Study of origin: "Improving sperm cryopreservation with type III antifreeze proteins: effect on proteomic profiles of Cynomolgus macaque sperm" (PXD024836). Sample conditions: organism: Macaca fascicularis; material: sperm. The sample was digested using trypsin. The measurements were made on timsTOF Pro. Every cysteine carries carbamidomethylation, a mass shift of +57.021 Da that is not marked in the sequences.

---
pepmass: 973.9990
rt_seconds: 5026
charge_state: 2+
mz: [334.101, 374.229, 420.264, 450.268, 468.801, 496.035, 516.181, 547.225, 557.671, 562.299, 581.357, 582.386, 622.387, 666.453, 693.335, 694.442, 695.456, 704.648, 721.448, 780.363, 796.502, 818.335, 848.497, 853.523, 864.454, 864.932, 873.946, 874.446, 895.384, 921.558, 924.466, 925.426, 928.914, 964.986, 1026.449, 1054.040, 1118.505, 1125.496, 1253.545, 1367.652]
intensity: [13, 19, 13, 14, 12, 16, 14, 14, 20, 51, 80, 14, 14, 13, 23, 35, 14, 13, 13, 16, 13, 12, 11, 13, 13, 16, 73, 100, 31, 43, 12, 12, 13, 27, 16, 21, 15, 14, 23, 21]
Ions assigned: internal MDS 334.101 | y3 374.229 | b5-H2O 450.268 | y5 562.299 | b6 581.357 | internal PVALLQ 622.387 | y6 693.335 | b7 694.442 | y7 780.363 | y16-H2O 2+ 864.932 | y16 2+ 873.946 | y16 2+ iso1 874.446 | y8 895.384 | b9 921.558 | y17 2+ 924.466 | precursor-H2O 2+ 964.986 | y9 1026.449 | y10 1125.496 | y11 1253.545
Match: VTPVALLQVMDSMGMINK
How sure: 0.99
PTMs: none; Error: -10.5 ppm; Matched intensity: 67%; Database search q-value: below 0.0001; Observed mass: 1945.983 Da; Residues the ladder does not order: P3-L6, G14-M15, I16-K18